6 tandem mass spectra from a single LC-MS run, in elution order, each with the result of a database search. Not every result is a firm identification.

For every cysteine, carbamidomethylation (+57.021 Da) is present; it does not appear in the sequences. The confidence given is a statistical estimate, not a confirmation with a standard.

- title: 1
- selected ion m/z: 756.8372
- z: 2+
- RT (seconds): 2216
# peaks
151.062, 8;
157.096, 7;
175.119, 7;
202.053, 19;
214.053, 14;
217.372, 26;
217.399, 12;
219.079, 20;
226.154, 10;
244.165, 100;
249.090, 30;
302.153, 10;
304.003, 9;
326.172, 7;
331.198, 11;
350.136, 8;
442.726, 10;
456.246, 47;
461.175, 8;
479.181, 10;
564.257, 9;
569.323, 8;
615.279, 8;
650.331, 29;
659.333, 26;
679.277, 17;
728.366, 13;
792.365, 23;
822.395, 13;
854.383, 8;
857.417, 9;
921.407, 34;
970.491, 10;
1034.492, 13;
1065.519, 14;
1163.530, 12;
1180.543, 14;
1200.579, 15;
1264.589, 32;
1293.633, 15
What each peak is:
y1	175.12
b2	249.09
b3	350.14
b4-H2O	461.18
b4	479.18
y4	564.26
y5	679.28
y6-CH4SO	728.37
y6	792.37
y7	921.41
y8-CH4SO	970.49
y8	1034.49
y9	1163.53
y10-CH4SO	1200.58
y10	1264.59
Interpretation: TM[+15.9949]TELEIDM[+15.9949]NQR
How sure: almost certain, 99%
Not ruled out: nothing close
Share of listed intensity explained: 35% | Protein's organism: Bos taurus | Neutral mass: 1511.660 Da
Probable second peptide in the scan: AM[+15.9949]LDSGVYPSGSPSK/2 at m/z 756.36, with b2 219.08, y3 331.20, y7 659.33, y8 822.40, y11 1065.52, y12 1180.54, y13 1293.63

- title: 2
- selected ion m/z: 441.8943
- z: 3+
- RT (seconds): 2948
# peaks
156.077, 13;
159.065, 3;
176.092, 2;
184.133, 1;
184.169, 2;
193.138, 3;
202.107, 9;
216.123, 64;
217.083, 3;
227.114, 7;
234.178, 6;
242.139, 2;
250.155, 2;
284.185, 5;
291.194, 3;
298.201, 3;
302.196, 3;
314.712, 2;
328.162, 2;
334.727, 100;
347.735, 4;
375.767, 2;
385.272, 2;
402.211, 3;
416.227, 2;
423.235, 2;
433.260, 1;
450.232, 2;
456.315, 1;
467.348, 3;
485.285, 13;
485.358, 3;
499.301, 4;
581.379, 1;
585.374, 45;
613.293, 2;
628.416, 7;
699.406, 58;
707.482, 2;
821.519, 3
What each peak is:
y4	450.23
y5	613.29
Interpretation: VHDFIVYSSTR
How sure: about even, 60%
Not ruled out: another sequence or form, about even, 40%
Neutral mass: 1322.661 Da

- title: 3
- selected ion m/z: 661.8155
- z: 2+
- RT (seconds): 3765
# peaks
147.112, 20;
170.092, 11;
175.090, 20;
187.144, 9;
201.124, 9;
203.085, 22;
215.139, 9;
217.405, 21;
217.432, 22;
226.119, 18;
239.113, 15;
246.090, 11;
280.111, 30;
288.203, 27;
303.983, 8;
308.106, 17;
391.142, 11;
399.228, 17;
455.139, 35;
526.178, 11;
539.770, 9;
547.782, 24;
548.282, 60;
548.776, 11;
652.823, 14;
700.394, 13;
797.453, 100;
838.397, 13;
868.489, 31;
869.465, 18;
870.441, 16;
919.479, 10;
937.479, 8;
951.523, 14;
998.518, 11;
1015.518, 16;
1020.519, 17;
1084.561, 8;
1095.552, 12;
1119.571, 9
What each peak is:
internal VT	201.12
a2	280.11
y2	288.20
b2	308.11
b3-CH4SO	391.14
y7^2+	399.23
b3	455.14
b4	526.18
y6	700.39
y7	797.45
y8	868.49
y9-CH4SO	951.52
y9	1015.52
Interpretation: CFM[+15.9949]APPVTDLR
How sure: almost certain, 99%
Not ruled out: nothing close
Share of listed intensity explained: 44% | Protein's organism: Bos taurus | Neutral mass: 1321.616 Da

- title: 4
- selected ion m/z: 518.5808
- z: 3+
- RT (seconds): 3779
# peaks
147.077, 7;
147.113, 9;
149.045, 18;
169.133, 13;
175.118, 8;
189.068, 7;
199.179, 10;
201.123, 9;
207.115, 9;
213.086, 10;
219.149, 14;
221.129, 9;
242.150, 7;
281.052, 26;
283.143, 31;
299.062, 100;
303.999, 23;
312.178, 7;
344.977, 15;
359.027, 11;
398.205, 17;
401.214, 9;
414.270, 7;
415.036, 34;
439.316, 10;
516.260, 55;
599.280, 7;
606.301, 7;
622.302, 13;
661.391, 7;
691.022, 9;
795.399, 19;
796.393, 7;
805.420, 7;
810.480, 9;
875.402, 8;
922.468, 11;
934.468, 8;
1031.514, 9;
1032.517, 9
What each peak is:
y1	175.12
a2	283.14
y3	401.21
y8^2+	516.26
y10^2+	622.30
y6	805.42
y7	934.47
y8	1031.51
y8 M+1	1032.52
Interpretation: YFPDPEEFKPER
How sure: almost certain, 99%
Not ruled out: nothing close
Share of listed intensity explained: 25% | Protein's organism: Bos taurus | Neutral mass: 1552.721 Da

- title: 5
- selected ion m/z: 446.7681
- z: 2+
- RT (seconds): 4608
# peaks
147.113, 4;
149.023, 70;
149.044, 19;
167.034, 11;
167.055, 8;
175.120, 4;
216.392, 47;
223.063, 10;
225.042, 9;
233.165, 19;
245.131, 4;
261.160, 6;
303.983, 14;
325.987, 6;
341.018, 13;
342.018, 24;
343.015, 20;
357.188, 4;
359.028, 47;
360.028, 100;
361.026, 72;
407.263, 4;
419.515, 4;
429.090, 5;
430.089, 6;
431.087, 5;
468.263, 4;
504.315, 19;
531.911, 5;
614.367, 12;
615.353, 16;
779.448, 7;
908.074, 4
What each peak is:
y1	147.11
a2	233.17
b2	261.16
y3	407.26
b4-H2O	468.26
y4	504.32
y5-NH3	615.35
y6	779.45
Interpretation: LFQPFLK
How sure: more likely than not, 75%
Not ruled out: IFQPFLK, less likely, 10%
I/L variants: identical fragment masses.
Neutral mass: 891.522 Da

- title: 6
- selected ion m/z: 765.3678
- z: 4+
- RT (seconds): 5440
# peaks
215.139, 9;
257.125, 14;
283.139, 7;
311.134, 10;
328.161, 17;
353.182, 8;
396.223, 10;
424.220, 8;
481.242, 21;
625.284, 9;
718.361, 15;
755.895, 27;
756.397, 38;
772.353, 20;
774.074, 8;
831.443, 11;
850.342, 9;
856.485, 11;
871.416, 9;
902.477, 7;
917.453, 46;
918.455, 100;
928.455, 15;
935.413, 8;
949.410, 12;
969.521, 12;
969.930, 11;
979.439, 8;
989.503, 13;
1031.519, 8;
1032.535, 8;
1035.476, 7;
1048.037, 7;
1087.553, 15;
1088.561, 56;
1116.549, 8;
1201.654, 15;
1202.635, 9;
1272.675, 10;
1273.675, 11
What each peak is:
y6	718.36
y7	831.44
y8	902.48
b25^3+	928.46
b16^2+	935.41
b17-H2O^2+	969.93
y9	989.50
b18^2+	1035.48
Interpretation: EEEGSANRRPEDQELESLSAIEAELEK
How sure: about even, 60%
Not ruled out: another sequence or form, about even, 40%
Neutral mass: 3057.442 Da
Probable second peptide in the scan: QGAAIGIPYFTAYR/2 at m/z 764.40, with b3 257.13, b4 328.16, y7 917.45, y9 1087.55

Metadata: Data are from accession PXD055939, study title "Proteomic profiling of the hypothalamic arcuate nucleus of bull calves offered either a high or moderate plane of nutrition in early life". The sample was taken from Bos taurus. Sample details: material: hypothalamic arcuate nucleus. Digested with trypsin. Recorded with HCD fragmentation (instrument: Q Exactive HF).